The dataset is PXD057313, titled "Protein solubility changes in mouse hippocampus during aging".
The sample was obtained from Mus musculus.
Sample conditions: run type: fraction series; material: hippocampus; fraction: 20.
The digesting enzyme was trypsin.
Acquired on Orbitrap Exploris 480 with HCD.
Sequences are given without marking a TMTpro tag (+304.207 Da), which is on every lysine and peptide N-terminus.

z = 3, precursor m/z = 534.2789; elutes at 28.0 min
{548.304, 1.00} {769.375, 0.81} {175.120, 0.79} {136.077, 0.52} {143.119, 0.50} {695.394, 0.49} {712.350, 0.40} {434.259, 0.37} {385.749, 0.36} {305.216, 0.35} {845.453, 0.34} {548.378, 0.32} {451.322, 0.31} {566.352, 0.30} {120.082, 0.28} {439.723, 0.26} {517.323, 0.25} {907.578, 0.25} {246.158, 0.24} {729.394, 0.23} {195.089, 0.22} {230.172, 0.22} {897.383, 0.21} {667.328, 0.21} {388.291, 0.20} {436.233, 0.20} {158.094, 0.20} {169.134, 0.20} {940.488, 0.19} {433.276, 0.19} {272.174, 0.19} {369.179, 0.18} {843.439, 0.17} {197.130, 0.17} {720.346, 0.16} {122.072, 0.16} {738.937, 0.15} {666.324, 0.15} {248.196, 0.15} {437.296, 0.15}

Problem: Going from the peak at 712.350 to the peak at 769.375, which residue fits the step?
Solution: The step is 57.025; glycine (G) has residue mass 57.021 and matches it.

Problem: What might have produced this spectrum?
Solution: EYDGHEDK
Conf.: almost certain, 99%

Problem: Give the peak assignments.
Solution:
  136.08 imm Y
  305.22 tag ion
  434.26 b(1)+
  436.23 y(5)-H2O++
  451.32 y(1)+
  566.35 y(2)+
  695.39 y(3)+
  712.35 b(3)+
  769.38 b(4)+

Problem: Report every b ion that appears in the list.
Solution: b1, b3 and b4.

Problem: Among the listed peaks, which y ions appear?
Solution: y1, y2 and y3.

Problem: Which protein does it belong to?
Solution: Angiomotin-like protein 1 (Amotl1, Q9D4H4), residues 544 to 551.